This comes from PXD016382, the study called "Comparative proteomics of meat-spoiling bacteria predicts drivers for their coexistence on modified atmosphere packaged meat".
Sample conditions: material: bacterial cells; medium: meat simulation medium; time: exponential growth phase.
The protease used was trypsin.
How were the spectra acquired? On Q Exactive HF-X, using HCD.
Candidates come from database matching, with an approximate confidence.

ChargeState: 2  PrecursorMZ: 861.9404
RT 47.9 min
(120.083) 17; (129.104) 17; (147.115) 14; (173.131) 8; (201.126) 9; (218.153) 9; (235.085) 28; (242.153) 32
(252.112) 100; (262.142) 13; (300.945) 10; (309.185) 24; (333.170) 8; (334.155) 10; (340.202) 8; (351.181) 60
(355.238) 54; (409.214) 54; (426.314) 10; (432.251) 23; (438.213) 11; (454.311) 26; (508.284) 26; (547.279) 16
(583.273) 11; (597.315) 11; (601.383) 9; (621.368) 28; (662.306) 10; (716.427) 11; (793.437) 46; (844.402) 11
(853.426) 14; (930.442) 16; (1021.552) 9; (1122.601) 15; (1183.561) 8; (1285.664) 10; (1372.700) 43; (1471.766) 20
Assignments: 147.115 y(1) +K, 218.153 y(2) +A, 597.315 y(5) +TFM, 793.437 y(7) +PV, 1021.552 y(9) +EV, 1122.601 y(10) +T, 1285.664 y(11) +Y, 1372.700 y(12) +S, 1471.766 y(13) +V, 252.112 b(2) +NH, 351.181 b(3) +V, 438.213 b(4) +S, 930.442 b(8), 129.104 y(1)-18, 201.126 y(2)-17, 235.085 b(2)-17, 333.170 b(3)-18, 334.155 b(3)-17, 583.273 b(5)-18, 853.426 prec-17^2, 120.083 immonium F
Best match: NHVSYTEVPVTFMAK (prob. 99%)
Modifications: none
Calculated monoisotopic mass: 1721.8447 Da
Mass error: +12.5 ppm
Explained intensity: 56%
Bonds covered: 9 of 14
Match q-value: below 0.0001